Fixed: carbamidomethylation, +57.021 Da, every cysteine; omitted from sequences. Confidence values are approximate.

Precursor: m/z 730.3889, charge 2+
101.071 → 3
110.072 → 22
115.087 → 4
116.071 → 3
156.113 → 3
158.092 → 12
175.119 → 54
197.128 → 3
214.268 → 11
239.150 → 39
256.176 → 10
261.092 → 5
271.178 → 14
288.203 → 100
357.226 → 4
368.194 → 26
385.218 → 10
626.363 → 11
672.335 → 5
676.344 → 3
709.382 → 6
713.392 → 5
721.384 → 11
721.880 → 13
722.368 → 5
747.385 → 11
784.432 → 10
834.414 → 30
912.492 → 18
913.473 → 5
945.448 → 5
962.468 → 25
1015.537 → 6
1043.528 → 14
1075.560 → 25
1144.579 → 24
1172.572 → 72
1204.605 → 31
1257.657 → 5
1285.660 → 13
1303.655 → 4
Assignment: VREIQSAQMEIR (prob. 0.99)
Mass error: +1.3 ppm | Intensity explained: 90% | Backbone bonds with an ion: 10 of 11
Fragment assignments:
* 101.071 = immonium Q
* 158.092 = y1-NH3
* 175.119 = y1
* 239.150 = b2-NH3
* 256.176 = b2
* 261.092 = internal-ME
* 271.178 = y2-NH3
* 288.203 = y2
* 357.226 = a3
* 368.194 = b3-NH3
* 385.218 = b3
* 626.363 = b5
* 672.335 = y11-NH3 2+
* 676.344 = y5
* 713.392 = b6
* 721.384 = prec-H2O 2+
* 721.880 = prec-NH3 2+
* 747.385 = y6
* 784.432 = b7
* 834.414 = y7
* 912.492 = b8
* 945.448 = y8-NH3
* 962.468 = y8
* 1015.537 = a9
* 1043.528 = b9
* 1075.560 = y9
* 1144.579 = a10
* 1172.572 = b10
* 1204.605 = y10
* 1257.657 = a11
* 1285.660 = b11

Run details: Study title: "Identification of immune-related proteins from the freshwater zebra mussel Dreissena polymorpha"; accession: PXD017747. Taxon: Dreissena polymorpha. Digestion protease: trypsin. Which instrument? Q Exactive HF.